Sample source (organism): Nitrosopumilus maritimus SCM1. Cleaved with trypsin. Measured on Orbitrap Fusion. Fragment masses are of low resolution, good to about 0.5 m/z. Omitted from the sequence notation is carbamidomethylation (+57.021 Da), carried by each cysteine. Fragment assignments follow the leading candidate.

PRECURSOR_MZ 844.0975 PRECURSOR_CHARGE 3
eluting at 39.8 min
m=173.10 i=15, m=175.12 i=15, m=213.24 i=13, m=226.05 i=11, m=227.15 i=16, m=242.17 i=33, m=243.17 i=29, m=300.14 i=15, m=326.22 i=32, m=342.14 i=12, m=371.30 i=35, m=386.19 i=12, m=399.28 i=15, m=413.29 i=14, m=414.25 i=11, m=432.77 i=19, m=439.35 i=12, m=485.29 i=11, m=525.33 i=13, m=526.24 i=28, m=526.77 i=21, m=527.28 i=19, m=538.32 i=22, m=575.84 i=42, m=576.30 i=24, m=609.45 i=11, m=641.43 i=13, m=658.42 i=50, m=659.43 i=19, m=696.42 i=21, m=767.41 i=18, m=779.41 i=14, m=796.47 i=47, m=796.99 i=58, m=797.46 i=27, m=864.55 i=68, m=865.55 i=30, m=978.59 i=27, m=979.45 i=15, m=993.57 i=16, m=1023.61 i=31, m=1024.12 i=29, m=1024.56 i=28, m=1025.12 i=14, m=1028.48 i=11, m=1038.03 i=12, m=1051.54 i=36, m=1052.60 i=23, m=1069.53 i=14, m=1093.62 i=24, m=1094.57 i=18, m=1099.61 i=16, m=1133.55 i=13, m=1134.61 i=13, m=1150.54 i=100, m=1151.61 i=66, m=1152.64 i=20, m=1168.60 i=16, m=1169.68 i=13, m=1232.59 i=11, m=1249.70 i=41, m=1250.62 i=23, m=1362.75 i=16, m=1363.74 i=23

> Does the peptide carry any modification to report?
No.

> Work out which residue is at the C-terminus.
Residue: arginine (R).

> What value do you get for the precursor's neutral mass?
2529.271 Da; that is (m/z − 1.00728) times 3.

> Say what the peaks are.
y1 175.12
b3 300.14
b4 413.29
y8++ 432.77
y4 538.32
y11++ 575.84
y5 609.45
b12++ 641.43
y6 696.42
y7 or b7-NH3 767.41
y8 864.55
y8 iso1 865.55
y9 978.59
y9 iso1 979.45
y19-H2O++ 993.57
b10-H2O 1051.54
b10 1069.53
y10 1093.62
y10 iso1 1094.57
y11-NH3 1133.55
y11 1150.54
y11 iso1 1151.61
b11 1168.60
b11 iso1 1169.68
y12 1249.70
y12 iso1 1250.62
y13 1362.75
b13-NH3 1363.74

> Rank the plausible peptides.
1) NQGINPCLATVLVGDNPASATYVR (confidence 0.99)

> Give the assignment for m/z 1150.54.
The signal at m/z 1150.54 is annotated y11: the last 11 residues (GDNPASATYVR), charge 1+.

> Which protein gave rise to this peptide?
Bifunctional protein FolD (folD, A9A4N5), residues 28 to 51.

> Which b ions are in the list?
b3, b4, b10, b11 and b12.